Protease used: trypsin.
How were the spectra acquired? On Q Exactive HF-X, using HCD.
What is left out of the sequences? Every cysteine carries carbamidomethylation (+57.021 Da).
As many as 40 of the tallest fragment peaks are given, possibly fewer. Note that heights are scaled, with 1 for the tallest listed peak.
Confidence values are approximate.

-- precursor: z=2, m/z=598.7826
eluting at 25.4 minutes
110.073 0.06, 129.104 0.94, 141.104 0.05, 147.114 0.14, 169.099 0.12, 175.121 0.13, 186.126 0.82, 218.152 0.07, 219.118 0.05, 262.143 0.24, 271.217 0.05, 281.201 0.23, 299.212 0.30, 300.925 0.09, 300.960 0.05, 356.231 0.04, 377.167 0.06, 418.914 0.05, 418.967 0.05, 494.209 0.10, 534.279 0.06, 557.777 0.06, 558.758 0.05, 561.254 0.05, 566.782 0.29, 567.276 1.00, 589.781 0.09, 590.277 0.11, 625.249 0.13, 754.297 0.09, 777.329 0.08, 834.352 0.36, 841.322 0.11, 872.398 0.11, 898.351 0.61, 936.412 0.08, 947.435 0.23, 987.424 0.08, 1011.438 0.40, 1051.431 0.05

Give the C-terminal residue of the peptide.
R, that is, arginine.

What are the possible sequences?
#1 GKIGSEMGM[+15.9949]DR: 0.95

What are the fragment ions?
175.121	y1
494.209	y4
625.249	y5
754.297	y6
841.322	y7
898.351	y8
1011.438	y9
186.126	b2
299.212	b3
356.231	b4
561.254	y5-CH4SO
777.329	y7-CH4SO
834.352	y8-CH4SO
947.435	y9-CH4SO
169.099	b2-NH3
281.201	b3-H2O
271.217	a3
566.782	prec-CH4SO++
589.781	prec-H2O++
590.277	prec-NH3++

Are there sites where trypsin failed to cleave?
1, after K2.

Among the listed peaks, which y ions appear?
y1, y4, y5, y6, y7, y8 and y9.

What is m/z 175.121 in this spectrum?
m/z: 175.121 | Ion: y1 | Description: the last residue (R), charge 1+

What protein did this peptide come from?
Uridylate kinase (pyrH, A0A1D2LKR8, Brochothrix thermosphacta), residues 60 to 70.